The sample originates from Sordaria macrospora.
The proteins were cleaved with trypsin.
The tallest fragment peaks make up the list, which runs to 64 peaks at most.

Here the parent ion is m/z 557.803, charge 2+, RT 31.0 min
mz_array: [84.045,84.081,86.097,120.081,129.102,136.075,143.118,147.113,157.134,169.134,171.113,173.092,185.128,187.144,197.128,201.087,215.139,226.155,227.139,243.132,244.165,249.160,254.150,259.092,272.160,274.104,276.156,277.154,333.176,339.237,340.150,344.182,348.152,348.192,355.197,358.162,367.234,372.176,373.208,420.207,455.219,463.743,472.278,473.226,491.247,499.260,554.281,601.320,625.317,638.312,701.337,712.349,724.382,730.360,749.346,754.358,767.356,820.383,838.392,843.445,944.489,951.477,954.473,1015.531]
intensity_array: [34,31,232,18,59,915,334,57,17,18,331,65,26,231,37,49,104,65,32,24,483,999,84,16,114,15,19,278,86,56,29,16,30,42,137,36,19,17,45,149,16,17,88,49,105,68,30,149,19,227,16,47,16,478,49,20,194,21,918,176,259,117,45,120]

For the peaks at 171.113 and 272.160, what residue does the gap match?
Here the gap is 101.047, a match for threonine (T) with its residue mass of 101.048.

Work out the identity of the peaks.
147.113 (y1); 244.165 (y2); 373.208 (y3); 472.278 (y4); 601.320 (y5); 730.360 (y6); 843.445 (y7); 944.489 (y8); 1015.531 (y9); 171.113 (b2); 272.160 (b3); 129.102 (y1-H2O); 226.155 (y2-H2O); 227.139 (y2-NH3); 355.197 (y3-H2O); 712.349 (y6-H2O); 463.743 (y8-H2O++); 499.260 (y9-H2O++); 254.150 (b3-H2O); 367.234 (b4-H2O); 625.317 (b6-H2O); 724.382 (b7-H2O); 143.118 (a2); 340.150 (int EEV-H2O); 344.182 (int TLE); 358.162 (int EEV); 372.176 (int LEE); 473.226 (int TLEE); 84.045 (imm(E-H2O)); 84.081 (imm(K-NH3)); 86.097 (imm(L/I))

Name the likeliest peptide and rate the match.
VATLEEVEPK [very strong]
Probably co-isolated: YLAEFASGEK (2+), giving 276.156 (y2); 277.154 (b2); 333.176 (y3); 348.192 (b3); 420.207 (y4); 491.247 (y5); 638.312 (y6); 767.356 (y7); 838.392 (y8); 951.477 (y9)